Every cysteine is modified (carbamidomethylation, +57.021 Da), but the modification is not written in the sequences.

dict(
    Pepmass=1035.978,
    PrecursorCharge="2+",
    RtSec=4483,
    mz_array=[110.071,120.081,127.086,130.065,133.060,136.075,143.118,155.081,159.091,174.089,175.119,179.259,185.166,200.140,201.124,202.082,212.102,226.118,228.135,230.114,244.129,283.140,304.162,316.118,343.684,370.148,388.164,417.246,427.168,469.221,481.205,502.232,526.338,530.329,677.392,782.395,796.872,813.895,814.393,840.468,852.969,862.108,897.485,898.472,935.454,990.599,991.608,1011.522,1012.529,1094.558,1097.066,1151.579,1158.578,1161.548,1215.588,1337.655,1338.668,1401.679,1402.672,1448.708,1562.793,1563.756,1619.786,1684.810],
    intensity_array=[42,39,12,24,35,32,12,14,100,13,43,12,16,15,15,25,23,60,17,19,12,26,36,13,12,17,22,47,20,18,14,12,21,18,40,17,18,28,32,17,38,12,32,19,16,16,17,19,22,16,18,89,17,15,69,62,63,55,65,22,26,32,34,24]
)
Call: NSWGPQWGM(+15.99)NGYFLIER, probability 99%
PTMs: oxidation on M9 | Formula: C95H131N25O26S | Monoisotopic mass: 2069.9418 Da | Intensity explained: 48% | Neutral mass: 2069.941 Da | Order taken from the database: N1-S2, P5-Q6
Explained peaks:
120.081 Imm-F
136.075 Imm-Y
159.091 Imm-W
174.089 a2
175.119 y1
202.082 b2
283.140 internal-GPQ
304.162 y2
370.148 b3-H2O
388.164 b3
417.246 y3
427.168 b4-H2O
469.221 internal-WGPQ
530.329 y4
677.392 y5
813.895 y13 2+
814.393 y13 2+ M+1
840.468 y6
897.485 y7
935.454 y15 2+
1011.522 y8
1012.529 y8 M+1
1158.578 y9
1215.588 y10
1401.679 y11
1402.672 y11 M+1

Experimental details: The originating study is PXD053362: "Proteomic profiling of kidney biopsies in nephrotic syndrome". Sample: Homo sapiens. Cleaved with trypsin. Fragmentation was carried out by HCD, with Orbitrap Exploris 480 as the instrument.